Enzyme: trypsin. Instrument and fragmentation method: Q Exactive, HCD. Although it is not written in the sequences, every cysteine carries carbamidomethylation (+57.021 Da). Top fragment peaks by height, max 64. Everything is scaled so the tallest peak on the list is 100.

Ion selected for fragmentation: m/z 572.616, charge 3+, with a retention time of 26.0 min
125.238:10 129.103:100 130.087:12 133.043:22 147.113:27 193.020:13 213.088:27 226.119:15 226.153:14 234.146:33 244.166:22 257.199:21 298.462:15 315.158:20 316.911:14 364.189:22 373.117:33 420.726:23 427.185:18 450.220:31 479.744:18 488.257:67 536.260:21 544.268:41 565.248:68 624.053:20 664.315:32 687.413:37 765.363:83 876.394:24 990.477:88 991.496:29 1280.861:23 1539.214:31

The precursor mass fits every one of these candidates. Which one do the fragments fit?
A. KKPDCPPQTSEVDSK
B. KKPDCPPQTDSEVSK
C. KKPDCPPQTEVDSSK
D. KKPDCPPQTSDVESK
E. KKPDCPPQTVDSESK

E

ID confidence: confident
Assignments: 129.103 is b_2^2+, 130.087 is y_1-17, 133.043 is immonium C(cam), 147.113 is y_1, 213.088 is internal PD, 226.119 is internal PQ, 234.146 is y_2, 257.199 is b_2, 315.158 is b_5^2+, 373.117 is internal PDC, 450.220 is y_4, 544.268 is y_10^2+, 565.248 is y_5, 664.315 is y_6, 765.363 is y_7, 876.394 is y_8-17, 990.477 is y_9